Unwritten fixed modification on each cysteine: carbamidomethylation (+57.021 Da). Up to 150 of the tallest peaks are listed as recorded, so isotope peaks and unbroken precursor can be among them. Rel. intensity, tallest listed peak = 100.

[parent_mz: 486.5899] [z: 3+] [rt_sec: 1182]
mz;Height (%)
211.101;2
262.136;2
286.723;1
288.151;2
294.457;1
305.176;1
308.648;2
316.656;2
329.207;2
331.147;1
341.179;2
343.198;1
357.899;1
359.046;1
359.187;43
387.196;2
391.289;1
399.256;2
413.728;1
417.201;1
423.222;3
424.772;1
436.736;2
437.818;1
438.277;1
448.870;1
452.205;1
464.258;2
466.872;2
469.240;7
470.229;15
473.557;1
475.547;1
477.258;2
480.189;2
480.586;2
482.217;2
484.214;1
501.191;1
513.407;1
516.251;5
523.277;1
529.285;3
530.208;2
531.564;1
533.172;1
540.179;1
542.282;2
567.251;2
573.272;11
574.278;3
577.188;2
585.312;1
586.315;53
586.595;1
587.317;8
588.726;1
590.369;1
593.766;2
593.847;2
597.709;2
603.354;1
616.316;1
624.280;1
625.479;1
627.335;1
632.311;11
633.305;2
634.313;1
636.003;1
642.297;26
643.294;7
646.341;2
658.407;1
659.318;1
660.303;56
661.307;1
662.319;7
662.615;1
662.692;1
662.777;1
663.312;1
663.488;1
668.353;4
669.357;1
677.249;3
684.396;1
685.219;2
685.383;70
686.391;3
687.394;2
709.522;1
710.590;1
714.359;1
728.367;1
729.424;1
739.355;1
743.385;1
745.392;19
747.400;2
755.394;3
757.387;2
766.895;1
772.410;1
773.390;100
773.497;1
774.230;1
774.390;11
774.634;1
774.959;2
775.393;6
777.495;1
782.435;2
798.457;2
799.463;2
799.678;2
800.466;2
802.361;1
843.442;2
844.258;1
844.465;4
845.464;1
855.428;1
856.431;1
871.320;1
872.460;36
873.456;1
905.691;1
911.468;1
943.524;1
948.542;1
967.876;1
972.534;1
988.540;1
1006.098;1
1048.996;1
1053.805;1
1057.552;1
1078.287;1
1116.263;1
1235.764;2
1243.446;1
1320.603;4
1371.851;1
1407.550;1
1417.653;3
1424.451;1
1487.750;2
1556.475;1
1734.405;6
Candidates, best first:
- GVKRM[+15.9949]PLSTAHSGT	weak, 55%
Neutral mass: 1456.748 Da
Fragment annotation:
y6 573.272
y7 660.303
y8 773.390
y8^2 387.196
b6 685.383
b6^2 343.198
b7 798.457
b10^2 529.285
y7-18 642.297
b6-17 668.353
precursor-18^3 480.586
y6 iso1 574.278
y7 iso1 661.307
b6-17 iso1 669.357
b6 iso1 686.391
b6 iso2 687.394
y8 iso1 774.390
y8 iso2 775.393

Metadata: The sample was sourced from Periconia digitata. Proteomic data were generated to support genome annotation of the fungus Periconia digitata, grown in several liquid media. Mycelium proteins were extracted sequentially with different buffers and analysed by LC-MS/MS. Recorded for this sample: strain: Y3 (CNCM I-4278); material: mycelium. The peptides come from proteins digested with trypsin. Instrument used: timsTOF Pro.